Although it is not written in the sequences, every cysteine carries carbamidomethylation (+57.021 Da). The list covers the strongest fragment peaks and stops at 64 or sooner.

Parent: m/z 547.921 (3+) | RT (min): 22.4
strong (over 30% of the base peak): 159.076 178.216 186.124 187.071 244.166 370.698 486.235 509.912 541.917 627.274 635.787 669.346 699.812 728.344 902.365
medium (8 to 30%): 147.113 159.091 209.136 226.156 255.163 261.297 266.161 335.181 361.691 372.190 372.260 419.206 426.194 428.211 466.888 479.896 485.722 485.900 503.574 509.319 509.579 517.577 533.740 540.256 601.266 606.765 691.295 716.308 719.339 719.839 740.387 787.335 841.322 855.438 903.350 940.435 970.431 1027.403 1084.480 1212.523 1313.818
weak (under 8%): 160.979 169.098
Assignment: DAGKWNDDACHKPK
Probability: 99%
Mods: only the fixed ones | Chemical formula: C69H104N22O23S | Theoretical neutral mass: 1640.7365 Da | Bond coverage: 13 of 13 | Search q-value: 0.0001 | Order not shown by the fragments: none
Labelled peaks: 159.08 a(2); 635.79 y(10) 2+; 244.17 y(2); 541.92 precursor-H2O 3+; 728.34 y(12) 2+; 186.12 internal-GK; 187.07 b(2); 509.91 y(13) 3+ M+1; 486.24 y(12) 3+ M+1; 627.27 y(10)-NH3 2+; 902.37 b(8); 370.70 y(6) 2+; 669.35 y(5); 428.21 y(7) 2+; 485.90 y(12) 3+; 509.58 y(13) 3+; 509.32 y(4); 226.16 y(2)-H2O; 787.34 b(7); 335.18 y(5) 2+; 540.26 b(5)-H2O; 740.39 y(6); 372.26 y(3); 255.16 y(4) 2+; 147.11 y(1); 719.84 y(12)-NH3 2+; 970.43 y(8); 1084.48 y(9); 719.34 y(12)-H2O 2+; 266.16 internal-HK; 372.19 b(4); 466.89 y(11) 3+; 419.21 y(7)-H2O 2+; 426.19 internal-CHK; 533.74 y(9)-H2O 2+; 159.09 Imm-W; 485.72 y(8) 2+

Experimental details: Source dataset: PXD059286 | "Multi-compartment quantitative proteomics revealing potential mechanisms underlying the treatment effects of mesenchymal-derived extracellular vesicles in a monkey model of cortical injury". Species: Macaca mulatta. Experimental condition: material: depleted plasma; health: cortical injury of primary motor cortex; time: 14 days after injury (before second infusion). The digestion used trypsin. Mass spectrometer: Orbitrap Fusion Lumos. Fragmentation method: HCD.